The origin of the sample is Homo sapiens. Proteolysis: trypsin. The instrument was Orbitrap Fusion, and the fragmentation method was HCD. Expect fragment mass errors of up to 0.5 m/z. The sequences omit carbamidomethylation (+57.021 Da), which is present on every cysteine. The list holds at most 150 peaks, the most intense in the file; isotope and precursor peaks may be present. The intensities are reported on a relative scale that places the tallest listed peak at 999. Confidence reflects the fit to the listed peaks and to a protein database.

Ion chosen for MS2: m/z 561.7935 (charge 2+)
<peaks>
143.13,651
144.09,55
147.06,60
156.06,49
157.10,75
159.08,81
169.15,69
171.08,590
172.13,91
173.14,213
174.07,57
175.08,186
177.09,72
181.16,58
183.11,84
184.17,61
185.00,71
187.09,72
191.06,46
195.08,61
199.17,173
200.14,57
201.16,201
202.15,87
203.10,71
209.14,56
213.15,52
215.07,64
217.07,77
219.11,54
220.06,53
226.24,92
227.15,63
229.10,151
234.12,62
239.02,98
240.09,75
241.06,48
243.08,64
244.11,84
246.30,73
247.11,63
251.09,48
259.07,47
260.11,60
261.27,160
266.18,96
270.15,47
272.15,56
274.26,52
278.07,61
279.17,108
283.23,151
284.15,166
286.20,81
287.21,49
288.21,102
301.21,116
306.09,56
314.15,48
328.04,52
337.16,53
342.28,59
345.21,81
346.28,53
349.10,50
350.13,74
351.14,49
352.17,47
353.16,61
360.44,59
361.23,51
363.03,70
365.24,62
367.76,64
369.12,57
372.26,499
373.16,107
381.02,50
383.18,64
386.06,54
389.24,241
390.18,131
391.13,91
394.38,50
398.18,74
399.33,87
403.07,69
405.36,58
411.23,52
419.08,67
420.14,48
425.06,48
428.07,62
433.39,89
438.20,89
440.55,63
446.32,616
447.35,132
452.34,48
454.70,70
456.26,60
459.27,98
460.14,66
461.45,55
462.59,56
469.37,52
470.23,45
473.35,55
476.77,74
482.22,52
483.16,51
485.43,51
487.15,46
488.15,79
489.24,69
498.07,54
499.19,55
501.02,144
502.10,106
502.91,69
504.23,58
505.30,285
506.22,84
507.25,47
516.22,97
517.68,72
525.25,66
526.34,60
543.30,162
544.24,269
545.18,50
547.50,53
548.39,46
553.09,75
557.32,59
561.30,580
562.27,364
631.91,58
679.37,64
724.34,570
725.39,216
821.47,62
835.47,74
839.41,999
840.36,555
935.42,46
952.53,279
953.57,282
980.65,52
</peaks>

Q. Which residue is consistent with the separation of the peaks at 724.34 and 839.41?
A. The peaks are 115.07 apart, matching aspartate (D) with residue mass 115.03.

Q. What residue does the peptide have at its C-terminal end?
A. Arginine (R)

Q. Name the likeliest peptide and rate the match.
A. GLIDYDTGIR - 99%

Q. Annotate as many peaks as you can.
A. 175.08 y1, 288.21 y2, 345.21 y3, 446.32 y4, 724.34 y6, 839.41 y7, 952.53 y8, 171.08 b2, 284.15 b3, 399.33 b4, 157.10 y1-H2O, 270.15 y2-H2O, 543.30 y5-H2O, 935.42 y8-NH3, 266.18 b3-H2O, 143.13 a2, 544.24 b5-H2O or y5-NH3, 447.35 y4 isotope, 725.39 y6 isotope, 840.36 y7 isotope